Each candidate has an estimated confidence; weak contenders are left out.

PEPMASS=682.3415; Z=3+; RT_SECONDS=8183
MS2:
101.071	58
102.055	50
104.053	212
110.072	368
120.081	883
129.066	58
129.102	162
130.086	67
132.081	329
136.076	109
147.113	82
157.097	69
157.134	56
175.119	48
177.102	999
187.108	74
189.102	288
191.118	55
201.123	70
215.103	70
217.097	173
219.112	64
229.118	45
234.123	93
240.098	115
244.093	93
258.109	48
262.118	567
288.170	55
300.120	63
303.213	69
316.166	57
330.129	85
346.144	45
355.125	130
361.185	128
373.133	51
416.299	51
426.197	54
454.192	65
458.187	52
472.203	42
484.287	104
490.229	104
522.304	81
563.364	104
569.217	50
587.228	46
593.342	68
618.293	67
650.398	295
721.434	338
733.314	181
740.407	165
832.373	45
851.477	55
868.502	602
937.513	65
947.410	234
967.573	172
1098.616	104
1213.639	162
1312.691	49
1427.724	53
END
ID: [Carbamidomethyl]-FGVEQDVDMVFASFIRK [likely]
Neutral mass: 2044.003 Da
Ion assignments:
- 101.071: immonium Q
- 102.055: immonium E
- 104.053: immonium M
- 120.081: immonium F
- 129.102: y1-H2O
- 130.086: y1-NH3
- 147.113: y1
- 157.097: internal GV
- 177.102: a1
- 187.108: internal DV-CO
- 191.118: internal FA-CO
- 201.123: internal VE-CO
- 215.103: internal DV
- 219.112: internal FA
- 229.118: internal VE
- 234.123: a2
- 240.098: internal EQ-H2O
- 244.093: internal QD
- 258.109: internal EQ
- 262.118: b2
- 303.213: y2
- 330.129: internal DVD
- 346.144: internal VDM
- 355.125: internal EQD-H2O
- 361.185: b3
- 373.133: internal EQD
- 416.299: y3
- 458.187: internal QDVD
- 472.203: internal VEQD
- 484.287: y8^2+
- 490.229: b4
- 563.364: y4
- 618.293: b5
- 650.398: y5
- 721.434: y6
- 733.314: b6
- 851.477: y7-NH3
- 868.502: y7
- 947.410: b8
- 967.573: y8
- 1098.616: y9
- 1213.639: y10
- 1427.724: y12

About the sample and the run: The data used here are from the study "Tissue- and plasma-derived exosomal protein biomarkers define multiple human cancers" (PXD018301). The study's record names Homo sapiens and Mus musculus. The study profiles the proteome of exosomes and exomeres from cancer cell lines, tissue explants, plasma and other bodily fluids to find pan-exosome markers and cancer-specific exosomal protein biomarkers. Sample details: strain: Pan02 (pancreatic cancer cell line); material: exosomes from cell culture supernatant; extract: sequential ultracentrifugation, tryptic digest. Peptides were produced with trypsin as the protease. Fragmentation was carried out by HCD.